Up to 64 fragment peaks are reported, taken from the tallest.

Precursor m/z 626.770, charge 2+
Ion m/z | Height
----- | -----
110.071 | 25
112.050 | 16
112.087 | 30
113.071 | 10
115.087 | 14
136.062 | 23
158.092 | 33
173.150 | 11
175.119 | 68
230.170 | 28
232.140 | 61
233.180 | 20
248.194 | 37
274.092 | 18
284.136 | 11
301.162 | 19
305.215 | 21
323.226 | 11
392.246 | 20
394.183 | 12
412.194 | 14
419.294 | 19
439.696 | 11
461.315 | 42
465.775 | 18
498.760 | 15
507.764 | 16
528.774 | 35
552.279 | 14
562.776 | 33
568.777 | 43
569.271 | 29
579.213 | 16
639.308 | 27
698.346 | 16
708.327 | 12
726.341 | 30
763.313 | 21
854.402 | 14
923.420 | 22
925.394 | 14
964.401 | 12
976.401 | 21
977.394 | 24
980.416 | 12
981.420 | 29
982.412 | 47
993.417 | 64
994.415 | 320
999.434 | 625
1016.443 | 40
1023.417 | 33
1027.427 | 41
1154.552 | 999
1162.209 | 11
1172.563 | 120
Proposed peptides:
* [TMTpro]-SC[Carbamidomethyl]SSQS[Phospho]GR [90%]
Formula: C38[13C]7H79N14[15N]2O21PS
Intensity explained: 12%
Backbone bonds with an ion: 7 of 7
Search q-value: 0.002
From protein: GRAM domain containing 1B (Gramd1b, A0ABK0LIC7)
Position in protein: 208-215
Taxon: Rattus norvegicus
Order not fixed by the main ion series: none
Fragment matches:
m/z 112.087: imm R-NH3
m/z 158.092: y1-NH3
m/z 175.119: y1
m/z 232.140: y2
m/z 301.162: y3-H3PO4
m/z 305.215: intact tag
m/z 392.246: b1
m/z 552.279: b2
m/z 639.308: b3
m/z 698.346: a4
m/z 708.327: b4-H2O
m/z 726.341: b4
m/z 763.313: y7-H3PO4
m/z 854.402: b5
m/z 923.420: b6-H3PO4

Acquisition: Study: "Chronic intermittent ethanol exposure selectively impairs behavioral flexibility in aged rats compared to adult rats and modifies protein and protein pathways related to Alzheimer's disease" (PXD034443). Derived from Rattus norvegicus. Experimental condition: material: hippocampus; time: aged (70 weeks old at start); extract: phosphopeptide enrichment; tmt mix: ethanol gavage and water gavage rats; fraction: 11. For digestion, trypsin was used. The spectra were recorded on Q Exactive HF.